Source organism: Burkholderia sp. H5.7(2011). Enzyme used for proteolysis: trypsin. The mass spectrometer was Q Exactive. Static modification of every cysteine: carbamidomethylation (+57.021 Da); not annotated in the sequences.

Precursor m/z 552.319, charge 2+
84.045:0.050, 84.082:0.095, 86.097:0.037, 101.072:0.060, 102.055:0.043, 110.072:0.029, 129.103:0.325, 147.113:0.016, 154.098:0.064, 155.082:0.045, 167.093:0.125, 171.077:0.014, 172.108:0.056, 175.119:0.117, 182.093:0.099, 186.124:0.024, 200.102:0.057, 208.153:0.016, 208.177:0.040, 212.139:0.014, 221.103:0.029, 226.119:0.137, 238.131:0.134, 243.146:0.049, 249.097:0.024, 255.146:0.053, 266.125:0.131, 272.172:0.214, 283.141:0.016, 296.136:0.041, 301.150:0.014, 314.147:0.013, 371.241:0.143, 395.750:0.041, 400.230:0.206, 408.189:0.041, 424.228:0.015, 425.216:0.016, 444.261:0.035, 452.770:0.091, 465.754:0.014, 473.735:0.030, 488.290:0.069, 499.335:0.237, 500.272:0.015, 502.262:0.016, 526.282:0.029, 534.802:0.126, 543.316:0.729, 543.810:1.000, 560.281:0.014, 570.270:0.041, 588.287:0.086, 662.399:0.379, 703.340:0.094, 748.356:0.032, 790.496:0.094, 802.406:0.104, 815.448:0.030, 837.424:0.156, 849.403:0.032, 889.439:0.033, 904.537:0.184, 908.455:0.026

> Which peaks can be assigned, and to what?
175.119 y1 +R, 272.172 y2 +P, 371.241 y3 +V, 499.335 y4 +K, 662.399 y5 +Y, 790.496 y6 +K, 395.750 y6++, 904.537 y7 +N, 452.770 y7++, 488.290 y8++ +A, 200.102 b2 +QA, 314.147 b3 +N, 255.146 y2-NH3, 444.261 y7-NH3++, 182.093 b2-H2O, 296.136 b3-H2O, 424.228 b4-H2O, 425.216 b4-NH3, 815.448 b7-NH3, 101.072 a1, 172.108 a2, 543.316 precursor-H2O++, 543.810 precursor-NH3++, 243.146 internal-NK, 84.045 immonium Q-NH3, 84.082 immonium K-NH3

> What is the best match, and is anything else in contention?
QANKYKVPR
Reliability: secure, 99%

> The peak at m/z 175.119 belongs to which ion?
That's y1 at m/z 175.119, in other words the last residue (R), charge 1+.